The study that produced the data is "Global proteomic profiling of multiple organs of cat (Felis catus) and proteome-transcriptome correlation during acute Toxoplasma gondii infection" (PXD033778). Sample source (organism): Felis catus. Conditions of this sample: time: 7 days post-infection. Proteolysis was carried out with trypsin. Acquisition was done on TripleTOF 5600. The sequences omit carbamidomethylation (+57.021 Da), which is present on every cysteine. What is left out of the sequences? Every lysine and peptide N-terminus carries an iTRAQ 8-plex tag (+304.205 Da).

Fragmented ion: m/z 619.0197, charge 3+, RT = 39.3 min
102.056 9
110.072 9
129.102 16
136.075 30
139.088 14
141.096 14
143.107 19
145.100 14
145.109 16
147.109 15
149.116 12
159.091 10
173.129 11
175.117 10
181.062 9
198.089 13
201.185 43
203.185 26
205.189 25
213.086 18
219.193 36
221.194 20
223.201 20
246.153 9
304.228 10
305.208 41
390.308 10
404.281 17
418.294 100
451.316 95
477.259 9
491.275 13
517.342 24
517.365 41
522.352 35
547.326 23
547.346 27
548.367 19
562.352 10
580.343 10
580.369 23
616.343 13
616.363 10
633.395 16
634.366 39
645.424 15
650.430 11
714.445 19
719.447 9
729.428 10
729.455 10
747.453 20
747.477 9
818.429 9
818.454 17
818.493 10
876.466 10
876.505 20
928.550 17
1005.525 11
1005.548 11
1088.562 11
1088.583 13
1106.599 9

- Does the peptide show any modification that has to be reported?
  No.

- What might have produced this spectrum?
  LESLEETVQAK
Conf.: 90%
Other candidates: -

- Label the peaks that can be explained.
  b(1) = 418.29 | y(1) = 451.32 | b(3) = 634.37 | y(2) = 522.35 | b(2) = 547.35 | b(5) = 876.51 | b(4) = 747.45 | y(3)-NH3 = 633.40 | b(7)-H2O = 1088.58 | b(6) = 1005.55 | a(1) = 390.31 | b(3)-H2O = 616.36 | b(4)-H2O = 729.46 | imm(E) = 102.06 | b(7) = 1106.60

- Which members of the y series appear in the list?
  y1 and y2.

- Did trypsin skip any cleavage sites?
  None present.

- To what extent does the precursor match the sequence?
  The error is -10.1 ppm, given a calculated m/z of 619.0259.